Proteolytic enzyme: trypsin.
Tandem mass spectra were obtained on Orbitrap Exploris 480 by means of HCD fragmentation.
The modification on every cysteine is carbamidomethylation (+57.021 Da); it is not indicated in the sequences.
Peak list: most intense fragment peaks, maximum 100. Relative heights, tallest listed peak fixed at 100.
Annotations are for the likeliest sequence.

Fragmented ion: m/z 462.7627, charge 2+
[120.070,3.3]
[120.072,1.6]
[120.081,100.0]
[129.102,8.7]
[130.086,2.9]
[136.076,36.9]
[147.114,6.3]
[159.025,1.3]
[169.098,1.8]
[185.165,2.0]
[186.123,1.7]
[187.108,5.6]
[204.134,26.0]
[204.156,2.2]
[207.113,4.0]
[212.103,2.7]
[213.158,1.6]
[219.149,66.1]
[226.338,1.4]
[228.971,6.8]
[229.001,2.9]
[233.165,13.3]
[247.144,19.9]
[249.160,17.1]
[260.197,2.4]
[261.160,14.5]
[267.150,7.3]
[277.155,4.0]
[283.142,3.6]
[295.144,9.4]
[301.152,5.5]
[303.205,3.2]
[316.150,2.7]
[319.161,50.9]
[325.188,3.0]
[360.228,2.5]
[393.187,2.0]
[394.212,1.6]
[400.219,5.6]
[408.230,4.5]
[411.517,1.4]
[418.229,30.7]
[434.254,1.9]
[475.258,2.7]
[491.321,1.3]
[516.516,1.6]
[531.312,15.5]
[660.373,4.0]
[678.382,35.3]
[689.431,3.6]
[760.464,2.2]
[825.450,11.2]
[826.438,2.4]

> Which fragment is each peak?
ion	m/z
y_1 +K	147.11
y_2 +G	204.13
y_3 +N(+0.98)	319.16
y_4 +V	418.23
y_5 +L	531.31
y_6 +F	678.38
y_7 +F	825.45
b_2 +VF	247.14
b_3 +F	394.21
y_1-H2O	129.10
y_1-NH3	130.09
y_2-H2O	186.12
y_2-NH3	187.11
y_3-H2O	301.15
y_4-H2O	400.22
a_2	219.15
internal LV-CO	185.17
internal LV	213.16
internal FL-CO	233.17
internal FL	261.16
internal FF-CO	267.15
internal FF	295.14
internal FLV	360.23
internal FFL	408.23
internal FLVN(+0.98)	475.26
imm F	120.08

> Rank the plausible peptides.
VFFLVN(+0.98)GK
How sure: high, 99%
Competing matches: nothing close

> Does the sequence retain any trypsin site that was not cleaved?
Zero.

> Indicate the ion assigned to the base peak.
Identity of m/z 120.081: imm F - the immonium ion of phenylalanine.